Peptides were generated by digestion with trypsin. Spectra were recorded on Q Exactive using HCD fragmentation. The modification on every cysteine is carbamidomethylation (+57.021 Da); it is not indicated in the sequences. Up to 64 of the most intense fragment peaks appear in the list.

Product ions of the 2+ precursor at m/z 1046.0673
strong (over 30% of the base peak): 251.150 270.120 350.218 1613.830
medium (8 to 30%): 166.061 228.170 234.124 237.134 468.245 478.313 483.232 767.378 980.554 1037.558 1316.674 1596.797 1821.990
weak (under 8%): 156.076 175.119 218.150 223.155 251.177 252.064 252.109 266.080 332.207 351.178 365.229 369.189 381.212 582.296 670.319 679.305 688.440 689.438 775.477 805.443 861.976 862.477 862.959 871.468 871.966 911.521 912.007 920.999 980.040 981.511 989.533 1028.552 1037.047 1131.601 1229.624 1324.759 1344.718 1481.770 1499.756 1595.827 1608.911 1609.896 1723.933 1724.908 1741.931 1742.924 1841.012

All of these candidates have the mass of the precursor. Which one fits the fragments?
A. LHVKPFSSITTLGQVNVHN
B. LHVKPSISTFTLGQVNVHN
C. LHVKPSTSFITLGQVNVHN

Candidate B.

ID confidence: 99%
Peak labels: 223.155 -> a2, 228.170 -> internal-VK, 237.134 -> internal-HV, 251.150 -> b2, 252.109 -> y2-H2O, 270.120 -> y2, 332.207 -> b3-H2O, 350.218 -> b3, 351.178 -> y3-H2O, 365.229 -> internal-HVK, 369.189 -> y3, 478.313 -> b4, 483.232 -> y4, 582.296 -> y5, 767.378 -> y7, 775.477 -> b7, 861.976 -> b16^2, 862.959 -> y16-NH3^2, 871.468 -> y16^2, 871.966 -> y16^2 M+1, 911.521 -> b17^2, 912.007 -> y17-H2O^2, 920.999 -> y17^2, 980.040 -> b18^2, 981.511 -> y9, 989.533 -> y18^2, 1037.558 -> precursor-NH3^2, 1229.624 -> y11, 1316.674 -> y12, 1324.759 -> b12, 1499.756 -> y14-NH3, 1595.827 -> y15-H2O, 1596.797 -> y15-NH3, 1608.911 -> b15, 1613.830 -> y15, 1723.933 -> y16-H2O, 1724.908 -> y16-NH3, 1741.931 -> y16, 1742.924 -> y16 M+1, 1841.012 -> y17